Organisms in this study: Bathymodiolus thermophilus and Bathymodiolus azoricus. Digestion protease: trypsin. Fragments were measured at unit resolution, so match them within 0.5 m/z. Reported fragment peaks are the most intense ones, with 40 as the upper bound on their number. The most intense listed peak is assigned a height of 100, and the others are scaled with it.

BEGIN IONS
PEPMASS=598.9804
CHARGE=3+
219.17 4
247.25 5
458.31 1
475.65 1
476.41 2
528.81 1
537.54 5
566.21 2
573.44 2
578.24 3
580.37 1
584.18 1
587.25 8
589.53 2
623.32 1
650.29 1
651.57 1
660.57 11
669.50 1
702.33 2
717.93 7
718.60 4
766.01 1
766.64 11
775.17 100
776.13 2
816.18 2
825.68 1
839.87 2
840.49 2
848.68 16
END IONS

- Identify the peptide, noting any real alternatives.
  * VFNDFVKENEDLVVK - 99%

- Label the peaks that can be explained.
  m/z 219.17: a2
m/z 247.25: b2
m/z 476.41: b4
m/z 537.54: y9(2+)
m/z 587.25: y10(2+)
m/z 660.57: y11(2+) or b11-18(2+)
m/z 717.93: y12(2+)
m/z 766.64: b13-18(2+) or y13-17(2+)
m/z 775.17: y13(2+)
m/z 816.18: b14-18(2+)
m/z 848.68: y14(2+)